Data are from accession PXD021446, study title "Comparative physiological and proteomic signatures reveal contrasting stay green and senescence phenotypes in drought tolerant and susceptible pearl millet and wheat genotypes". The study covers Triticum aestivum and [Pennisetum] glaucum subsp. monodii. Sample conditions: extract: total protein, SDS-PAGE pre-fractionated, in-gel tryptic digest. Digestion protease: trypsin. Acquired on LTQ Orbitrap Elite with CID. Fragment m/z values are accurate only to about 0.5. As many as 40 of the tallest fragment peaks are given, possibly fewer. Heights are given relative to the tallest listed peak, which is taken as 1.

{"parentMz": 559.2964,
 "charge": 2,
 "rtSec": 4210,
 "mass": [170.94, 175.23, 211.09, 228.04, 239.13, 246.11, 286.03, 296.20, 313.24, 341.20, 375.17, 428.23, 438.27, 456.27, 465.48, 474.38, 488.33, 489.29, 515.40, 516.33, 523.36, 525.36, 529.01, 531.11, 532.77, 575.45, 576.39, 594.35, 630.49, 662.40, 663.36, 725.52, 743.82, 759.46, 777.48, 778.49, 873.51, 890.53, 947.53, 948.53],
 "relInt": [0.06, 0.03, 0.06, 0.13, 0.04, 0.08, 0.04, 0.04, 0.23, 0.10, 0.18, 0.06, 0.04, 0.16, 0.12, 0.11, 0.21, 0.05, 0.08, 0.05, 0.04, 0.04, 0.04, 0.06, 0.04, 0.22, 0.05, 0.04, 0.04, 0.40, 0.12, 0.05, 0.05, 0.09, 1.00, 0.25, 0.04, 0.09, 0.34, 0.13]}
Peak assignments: 175.23 is y1 | 246.11 is y2 | 375.17 is y3 | 488.33 is y4 | 575.45 is y5 | 662.40 is y6 | 777.48 is y7 | 890.53 is y8 | 947.53 is y9 | 474.38 is y9(2+) | 531.11 is y10(2+) | 170.94 is b2 | 228.04 is b3 | 341.20 is b4 | 456.27 is b5 | 630.49 is b7 | 759.46 is y7-H2O | 873.51 is y8-NH3 | 465.48 is y9-H2O(2+) | 438.27 is b5-H2O | 525.36 is b6-H2O | 725.52 is b8-H2O | 313.24 is a4 | 428.23 is a5 | 515.40 is a6 | 489.29 is y4 iso1 | 576.39 is y5 iso1 | 663.36 is y6 iso1 | 778.49 is y7 iso1 | 948.53 is y9 iso1
Peptide call: GLGLDSSIEAR
Assignment confidence: high, 99%
Could also be: none found
PTMs: none; Calculated mass: 1116.5775 Da; Mass error: +0.7 ppm; Explained intensity: 91%; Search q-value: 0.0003; Neutral mass: 1116.578 Da